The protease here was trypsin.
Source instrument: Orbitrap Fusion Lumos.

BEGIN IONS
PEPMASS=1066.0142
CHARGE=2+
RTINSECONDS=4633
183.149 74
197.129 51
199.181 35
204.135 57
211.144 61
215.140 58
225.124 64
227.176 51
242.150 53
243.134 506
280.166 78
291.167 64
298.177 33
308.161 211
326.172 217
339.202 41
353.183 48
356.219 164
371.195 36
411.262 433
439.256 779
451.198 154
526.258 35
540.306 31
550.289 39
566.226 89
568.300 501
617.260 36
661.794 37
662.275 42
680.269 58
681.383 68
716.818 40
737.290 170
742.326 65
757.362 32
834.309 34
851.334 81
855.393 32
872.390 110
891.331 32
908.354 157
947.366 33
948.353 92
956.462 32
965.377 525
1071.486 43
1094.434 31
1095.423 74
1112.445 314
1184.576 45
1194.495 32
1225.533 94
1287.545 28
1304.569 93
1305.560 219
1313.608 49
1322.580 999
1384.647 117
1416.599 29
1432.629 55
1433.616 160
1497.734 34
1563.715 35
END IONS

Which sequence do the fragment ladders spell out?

Neutral mass 2130.014 Da (precursor m/z 1066.0142, 2+).

Series: y; read from: C-terminus; start: water plus a proton (19.018):
y2 204.135: +185.117 = tentatively G + K, order unknown
y3 291.167: +87.032 = S
y4 451.198: +160.031 = C(+57.02)
y5 566.226: +115.028 = D
y6 680.269: +114.043 = N
y7 737.290: +57.021 = G
y8 851.334: +114.044 = N
y9 908.354: +57.020 = G
y10 965.377: +57.023 = G
y11 1112.445: +147.068 = F
y12 1225.533: +113.088 = L/I
y13 1322.580: +97.047 = P
y15 1563.715: +241.135 = tentatively L/I + Q, order unknown
Step from the last y ion to MH+: 567.31 = a gap of unknown composition

b series (read from the N-terminus; start 1.007, a proton):
b 326.172: +325.165 = a gap of unknown composition
b 439.256: +113.084 = L/I
b 568.300: +129.044 = E
b 681.383: +113.083 = L/I

Given the precursor mass, the b ion at 681.383 and the y ion at 1322.580 break bonds that are 128.07 apart: Q

These steps get as far as <gap 325.165>LELQPLFGGNGNDC[+57.0215]S<gap 185.117>, leaving the gaps open. I and L are not distinguished.

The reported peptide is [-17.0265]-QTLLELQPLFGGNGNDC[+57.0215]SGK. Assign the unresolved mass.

- [-17.0265]-QTL: calculated 325.164, observed 325.165
- GK: calculated 185.116, observed 185.117
Whole peptide: calculated 2130.005 Da, measured 2130.014.

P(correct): 0.99
Peak annotations: 183.149 (int. PL-28) | 197.129 (int. TL-18) | 199.181 (int. LL-28) | 204.135 (y2) | 211.144 (int. PL) | 215.140 (int. TL) | 225.124 (int. LE-18) | 227.176 (int. LL) | 242.150 (int. LQ) | 243.134 (int. LE) | 291.167 (y3) | 298.177 (a3) | 308.161 (b3-18) | 326.172 (b3) | 339.202 (int. LQP) | 353.183 (int. ELQ-18) | 356.219 (int. LLE) | 371.195 (int. ELQ) | 411.262 (a4) | 439.256 (b4) | 451.198 (y4) | 540.306 (a5) | 550.289 (b5-18) | 566.226 (y5) | 568.300 (b5) | 661.794 (y13^2) | 680.269 (y6) | 681.383 (b6) | 716.818 (y14-18^2) | 737.290 (y7) | 834.309 (y8-17) | 851.334 (y8) | 891.331 (y9-17) | 908.354 (y9) | 947.366 (y10-18) | 948.353 (y10-17) | 965.377 (y10) | 1094.434 (y11-18) | 1095.423 (y11-17) | 1112.445 (y11) | 1225.533 (y12) | 1304.569 (y13-18) | 1305.560 (y13-17) | 1322.580 (y13) | 1432.629 (y14-18) | 1433.616 (y14-17) | 1563.715 (y15)